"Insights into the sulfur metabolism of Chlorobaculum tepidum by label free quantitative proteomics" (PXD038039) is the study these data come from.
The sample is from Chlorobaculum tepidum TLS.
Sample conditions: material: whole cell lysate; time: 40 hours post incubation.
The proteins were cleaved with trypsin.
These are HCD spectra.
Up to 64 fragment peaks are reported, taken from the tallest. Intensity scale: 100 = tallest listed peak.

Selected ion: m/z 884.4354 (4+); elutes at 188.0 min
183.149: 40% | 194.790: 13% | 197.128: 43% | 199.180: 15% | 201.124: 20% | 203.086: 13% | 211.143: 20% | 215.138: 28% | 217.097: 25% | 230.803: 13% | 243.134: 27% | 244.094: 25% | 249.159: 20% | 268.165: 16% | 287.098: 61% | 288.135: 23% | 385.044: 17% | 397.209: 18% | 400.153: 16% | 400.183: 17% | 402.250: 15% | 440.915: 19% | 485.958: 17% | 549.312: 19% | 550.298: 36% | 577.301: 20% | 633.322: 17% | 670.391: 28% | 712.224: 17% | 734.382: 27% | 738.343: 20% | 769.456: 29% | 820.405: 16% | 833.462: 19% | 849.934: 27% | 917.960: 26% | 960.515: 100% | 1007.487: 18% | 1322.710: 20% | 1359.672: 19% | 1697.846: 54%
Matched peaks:
y8+ 960.52
b3+ 287.10
y14+ 1697.85
y4+ 550.30
y15++ 917.96
y11+ 1322.71
int. PYDSFK 738.34
b4+ 400.18
Peptide call: NGDIFSAISSGDLLFYHPYDSFKPVVDFIDR, tentative, 60%; alternatively something unlisted, tentative, 40%